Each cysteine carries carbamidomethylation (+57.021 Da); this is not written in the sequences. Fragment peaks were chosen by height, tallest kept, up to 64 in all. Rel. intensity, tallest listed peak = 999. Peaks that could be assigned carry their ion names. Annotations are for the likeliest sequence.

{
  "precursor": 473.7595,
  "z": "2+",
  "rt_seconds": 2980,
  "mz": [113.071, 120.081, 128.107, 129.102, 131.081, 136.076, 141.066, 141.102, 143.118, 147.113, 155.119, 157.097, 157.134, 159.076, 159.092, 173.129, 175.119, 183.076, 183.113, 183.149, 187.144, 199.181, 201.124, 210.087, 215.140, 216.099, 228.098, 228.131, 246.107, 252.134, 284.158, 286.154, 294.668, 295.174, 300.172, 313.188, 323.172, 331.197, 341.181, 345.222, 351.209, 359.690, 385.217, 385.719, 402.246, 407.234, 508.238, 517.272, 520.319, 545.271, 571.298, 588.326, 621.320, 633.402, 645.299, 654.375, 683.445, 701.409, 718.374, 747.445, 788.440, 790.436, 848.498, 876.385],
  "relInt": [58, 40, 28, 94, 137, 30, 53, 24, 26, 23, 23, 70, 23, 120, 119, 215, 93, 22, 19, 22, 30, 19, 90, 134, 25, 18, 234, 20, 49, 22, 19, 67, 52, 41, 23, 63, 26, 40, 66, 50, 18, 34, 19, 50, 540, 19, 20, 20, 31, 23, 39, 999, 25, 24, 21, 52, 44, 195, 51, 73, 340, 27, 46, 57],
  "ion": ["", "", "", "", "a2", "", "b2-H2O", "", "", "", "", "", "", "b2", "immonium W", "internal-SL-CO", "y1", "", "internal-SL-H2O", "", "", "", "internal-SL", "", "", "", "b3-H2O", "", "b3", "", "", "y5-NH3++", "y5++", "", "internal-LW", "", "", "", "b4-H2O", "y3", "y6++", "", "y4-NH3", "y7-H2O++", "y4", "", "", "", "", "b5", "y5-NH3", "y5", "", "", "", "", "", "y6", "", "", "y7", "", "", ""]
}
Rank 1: GTSLWGGLR, confident
Mods: none
Matched intensity: 71%
From protein: Integrin alpha-5 (Itga5, P11688)
Location: 743-751
Measured neutral mass: 945.504 Da
Specificity: one end was not made by the enzyme
Order taken from the database: G1-T2, G7-L8

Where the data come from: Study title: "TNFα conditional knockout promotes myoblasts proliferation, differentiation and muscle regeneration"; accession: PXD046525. Species: Mus musculus. Proteins were proteolysed with trypsin. Spectra were recorded on Orbitrap Exploris 480 using HCD fragmentation.